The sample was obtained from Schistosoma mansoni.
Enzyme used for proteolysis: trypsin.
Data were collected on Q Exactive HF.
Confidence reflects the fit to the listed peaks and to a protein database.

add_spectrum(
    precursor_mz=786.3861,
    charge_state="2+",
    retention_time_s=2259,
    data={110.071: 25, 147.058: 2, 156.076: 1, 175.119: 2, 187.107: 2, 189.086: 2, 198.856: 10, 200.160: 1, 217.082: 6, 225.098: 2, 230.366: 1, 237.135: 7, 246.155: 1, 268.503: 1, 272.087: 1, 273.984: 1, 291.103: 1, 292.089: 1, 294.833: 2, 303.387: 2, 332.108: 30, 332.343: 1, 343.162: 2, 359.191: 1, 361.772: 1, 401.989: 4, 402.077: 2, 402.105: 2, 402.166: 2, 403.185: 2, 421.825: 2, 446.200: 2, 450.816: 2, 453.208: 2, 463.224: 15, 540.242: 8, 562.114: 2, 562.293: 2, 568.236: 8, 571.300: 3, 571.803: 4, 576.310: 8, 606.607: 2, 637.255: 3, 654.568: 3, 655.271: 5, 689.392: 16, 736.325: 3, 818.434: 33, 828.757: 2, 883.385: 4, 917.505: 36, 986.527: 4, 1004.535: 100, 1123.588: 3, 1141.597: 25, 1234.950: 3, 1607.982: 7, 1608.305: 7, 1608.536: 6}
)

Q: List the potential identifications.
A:
* SEDVHSVELIGGSSR: very high, 99%

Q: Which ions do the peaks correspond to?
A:
imm(H): 110.07
y1: 175.12
internal SV: 187.11
a2: 189.09
b2: 217.08
internal HS: 225.10
internal VH: 237.14
b3: 332.11
y5-NH3: 446.20
internal HSVE: 453.21
y5: 463.22
a5: 540.24
y11-H2O²⁺: 562.29
b5: 568.24
y11²⁺: 571.30
y6: 576.31
b6-H2O: 637.26
b6: 655.27
y7: 689.39
b7-H2O: 736.33
y8: 818.43
b8: 883.39
y9: 917.51
y10-H2O: 986.53
y10: 1004.54
y11-H2O: 1123.59
y11: 1141.60

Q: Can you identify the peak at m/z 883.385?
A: The ion b8 gives the peak at m/z 883.385; it corresponds to the first 8 residues (SEDVHSVE), charge 1+.

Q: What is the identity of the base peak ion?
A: The annotation at m/z 1004.535 is y10, which stands for the last 10 residues (SVELIGGSSR), charge 1+.